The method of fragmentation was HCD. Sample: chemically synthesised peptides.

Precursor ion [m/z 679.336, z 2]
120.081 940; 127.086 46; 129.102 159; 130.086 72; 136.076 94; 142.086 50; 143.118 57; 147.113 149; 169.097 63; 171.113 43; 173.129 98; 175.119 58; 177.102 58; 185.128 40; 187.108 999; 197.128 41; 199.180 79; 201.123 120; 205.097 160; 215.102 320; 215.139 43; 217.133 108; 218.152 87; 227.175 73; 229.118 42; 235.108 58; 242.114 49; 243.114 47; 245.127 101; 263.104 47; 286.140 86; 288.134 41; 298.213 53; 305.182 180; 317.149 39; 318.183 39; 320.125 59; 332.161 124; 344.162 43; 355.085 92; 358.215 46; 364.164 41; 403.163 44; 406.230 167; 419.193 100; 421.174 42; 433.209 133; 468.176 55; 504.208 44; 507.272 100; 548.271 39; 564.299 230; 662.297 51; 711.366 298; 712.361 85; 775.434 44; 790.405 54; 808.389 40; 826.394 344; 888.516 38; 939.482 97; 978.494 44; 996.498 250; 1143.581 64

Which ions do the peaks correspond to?
| m/z | ion |
|---|---|
| 147.113 | y1 |
| 218.152 | y2 |
| 305.182 | y3 |
| 406.230 | y4 |
| 507.272 | y5 |
| 564.299 | y6 |
| 711.366 | y7 |
| 826.394 | y8 |
| 939.482 | y9 |
| 996.498 | y10 |
| 215.102 | b2 |
| 419.193 | b4 |
| 129.102 | y1-H2O |
| 130.086 | y1-NH3 |
| 201.123 | y2-NH3 |
| 808.389 | y8-H2O |
| 978.494 | y10-H2O |
| 344.162 | b3-H2O |
| 187.108 | a2 |
| 143.118 | GL-CO internal |
| 171.113 | GL internal |
| 177.102 | FG-CO internal |
| 205.097 | FG internal |
| 229.118 | LD internal |
| 235.108 | DF-CO internal |
| 263.104 | DF internal |
| 286.140 | GLD internal |
| 318.183 | FGL internal |
| 320.125 | DFG internal |
| 421.174 | DFGT internal |
| 433.209 | FGLD internal |
| 120.081 | F immonium |

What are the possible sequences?
DVFGLDFGTTSAK (prob. 99%)

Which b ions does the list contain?
b2 and b4.

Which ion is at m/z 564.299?
The signal at m/z 564.299 corresponds to y6, namely the last 6 residues (GTTSAK), charge 1+.

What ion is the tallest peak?
m/z 187.108 is identified as a2, representing the first 2 residues (DV), charge 1+, minus CO.